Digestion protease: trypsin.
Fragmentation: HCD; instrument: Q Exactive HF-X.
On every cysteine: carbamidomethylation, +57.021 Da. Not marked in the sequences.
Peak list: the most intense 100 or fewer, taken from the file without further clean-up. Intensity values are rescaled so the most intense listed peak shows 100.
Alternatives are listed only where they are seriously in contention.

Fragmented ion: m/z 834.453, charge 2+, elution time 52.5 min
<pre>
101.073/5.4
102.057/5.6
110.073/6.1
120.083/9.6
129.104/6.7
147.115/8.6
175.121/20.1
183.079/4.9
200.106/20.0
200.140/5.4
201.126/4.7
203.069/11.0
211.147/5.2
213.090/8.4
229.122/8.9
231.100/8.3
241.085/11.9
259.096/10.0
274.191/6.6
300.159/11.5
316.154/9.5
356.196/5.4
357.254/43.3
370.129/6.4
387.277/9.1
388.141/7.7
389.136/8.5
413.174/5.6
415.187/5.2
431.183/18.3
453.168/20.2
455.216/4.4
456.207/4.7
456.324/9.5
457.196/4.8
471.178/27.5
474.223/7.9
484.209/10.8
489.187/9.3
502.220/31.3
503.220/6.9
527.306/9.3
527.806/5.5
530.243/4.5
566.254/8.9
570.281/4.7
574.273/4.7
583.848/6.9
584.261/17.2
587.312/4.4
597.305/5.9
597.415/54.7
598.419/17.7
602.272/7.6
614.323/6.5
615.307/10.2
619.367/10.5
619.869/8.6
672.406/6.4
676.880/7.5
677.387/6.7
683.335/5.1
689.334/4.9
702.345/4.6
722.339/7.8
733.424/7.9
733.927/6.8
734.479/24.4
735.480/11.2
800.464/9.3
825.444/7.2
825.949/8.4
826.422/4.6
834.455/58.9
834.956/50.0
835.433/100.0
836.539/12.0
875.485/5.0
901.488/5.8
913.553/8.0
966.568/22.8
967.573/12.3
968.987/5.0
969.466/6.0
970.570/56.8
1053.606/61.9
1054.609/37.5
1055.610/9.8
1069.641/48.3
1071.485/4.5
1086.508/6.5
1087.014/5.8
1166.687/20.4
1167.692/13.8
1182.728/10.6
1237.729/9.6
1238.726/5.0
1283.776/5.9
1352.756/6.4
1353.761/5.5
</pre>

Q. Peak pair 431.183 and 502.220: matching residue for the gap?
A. Gap 71.037: alanine (A), residue mass 71.037.

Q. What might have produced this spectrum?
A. SDLDALSMTHPILVR (99%)

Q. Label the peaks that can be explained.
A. 110.073 imm. H, 175.121 y1, 203.069 b2, 274.191 y2, 300.159 int. LDA, 316.154 b3, 387.277 y3, 413.174 b4-H2O, 415.187 int. DLDA, 431.183 b4, 457.196 int. SMTH, 474.223 a5, 484.209 b5-H2O, 502.220 b5, 503.220 b5 iso1, 527.306 y9^2, 527.806 y9^2 iso1, 583.848 y10^2, 587.312 a6, 597.415 y5, 598.419 y5 iso1, 615.307 b6, 619.367 y11^2, 619.869 y11^2 iso1, 676.880 y12^2, 677.387 y12^2 iso1, 702.345 b7, 733.424 y13^2, 733.927 y13^2 iso1, 734.479 y6, 735.480 y6 iso1, 825.444 prec-H2O^2, 825.949 prec-NH3^2, 834.455 prec^2, 834.956 prec^2 iso1, 966.568 y8, 967.573 y8 iso1, 1053.606 y9, 1054.609 y9 iso1, 1055.610 y9 iso2, 1071.485 b10, 1166.687 y10, 1167.692 y10 iso1, 1237.729 y11, 1238.726 y11 iso1, 1352.756 y12, 1353.761 y12 iso1